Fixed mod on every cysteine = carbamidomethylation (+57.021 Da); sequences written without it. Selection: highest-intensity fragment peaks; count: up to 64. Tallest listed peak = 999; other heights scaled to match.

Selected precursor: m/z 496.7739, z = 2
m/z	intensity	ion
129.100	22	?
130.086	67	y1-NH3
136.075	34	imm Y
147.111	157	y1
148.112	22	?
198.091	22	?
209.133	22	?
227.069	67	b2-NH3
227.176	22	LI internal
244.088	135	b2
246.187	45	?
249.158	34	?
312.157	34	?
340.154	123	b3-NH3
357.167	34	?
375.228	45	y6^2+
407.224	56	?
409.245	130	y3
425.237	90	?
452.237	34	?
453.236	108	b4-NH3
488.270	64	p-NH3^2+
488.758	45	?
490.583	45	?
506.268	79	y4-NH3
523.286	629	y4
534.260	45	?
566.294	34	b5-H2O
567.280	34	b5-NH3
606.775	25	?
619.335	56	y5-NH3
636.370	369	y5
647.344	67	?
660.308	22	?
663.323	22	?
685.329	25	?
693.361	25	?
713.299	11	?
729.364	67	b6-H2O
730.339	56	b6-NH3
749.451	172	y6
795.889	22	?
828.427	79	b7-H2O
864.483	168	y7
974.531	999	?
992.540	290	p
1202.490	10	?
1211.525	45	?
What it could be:
  QDLINYVK: confident, 99%
PTMs: none; Elemental formula: C45H73N11O14; Calculated monoisotopic mass: 991.5338 Da; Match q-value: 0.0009; Order taken from the database: Y6-V7

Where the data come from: Sample conditions: organism: Schwanniomyces etchellsii; strain: CECT 11406; material: yeast cells. Proteins were subjected to digestion with trypsin. MS used: TripleTOF 6600+.